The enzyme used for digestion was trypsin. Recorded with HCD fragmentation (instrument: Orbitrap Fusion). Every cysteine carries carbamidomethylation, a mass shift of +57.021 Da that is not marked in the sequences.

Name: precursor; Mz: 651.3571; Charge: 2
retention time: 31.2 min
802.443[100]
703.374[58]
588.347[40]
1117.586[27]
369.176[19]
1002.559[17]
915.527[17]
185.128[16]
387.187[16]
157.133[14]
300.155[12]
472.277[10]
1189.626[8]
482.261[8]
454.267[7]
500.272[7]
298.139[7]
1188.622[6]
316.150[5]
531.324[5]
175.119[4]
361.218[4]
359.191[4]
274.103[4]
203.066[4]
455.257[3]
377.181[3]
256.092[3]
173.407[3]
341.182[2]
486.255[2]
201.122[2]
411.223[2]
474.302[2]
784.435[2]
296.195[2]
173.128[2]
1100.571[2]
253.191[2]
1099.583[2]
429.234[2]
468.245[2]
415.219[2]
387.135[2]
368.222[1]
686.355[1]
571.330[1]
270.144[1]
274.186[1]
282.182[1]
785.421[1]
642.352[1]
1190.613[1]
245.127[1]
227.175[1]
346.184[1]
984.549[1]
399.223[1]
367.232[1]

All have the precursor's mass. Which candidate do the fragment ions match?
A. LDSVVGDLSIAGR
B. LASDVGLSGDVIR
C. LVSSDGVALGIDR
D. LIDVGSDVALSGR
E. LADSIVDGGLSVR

Answer: E
Ion types: b and y; matched: 4 for A, 7 for B, 2 for C, 4 for D and 16 for E.

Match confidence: 99%
Matched peaks: 802.44: y8, 703.37: y7, 588.35: y6, 1117.59: y11, 369.18: b4-H2O, 1002.56: y10, 915.53: y9, 185.13: b2, 387.19: b4, 157.13: a2, 300.16: b3, 472.28: a5, 1189.63: y12 13C, 482.26: b5-H2O, 500.27: b5, 298.14: internal DSI-H2O, 1188.62: y12, 316.15: internal DSI, 531.32: y5, 175.12: y1, 361.22: y3, 359.19: a4, 274.10: internal ADS, 203.07: internal DS, 256.09: internal ADS-H2O, 201.12: internal SI, 474.30: y4, 784.44: y8-H2O, 173.13: internal SI-CO, 1099.58: y11-H2O, 415.22: internal DSIV, 686.36: y7-NH3, 274.19: y2, 785.42: y8-NH3, 642.35: p-H2O++, 984.55: y10-H2O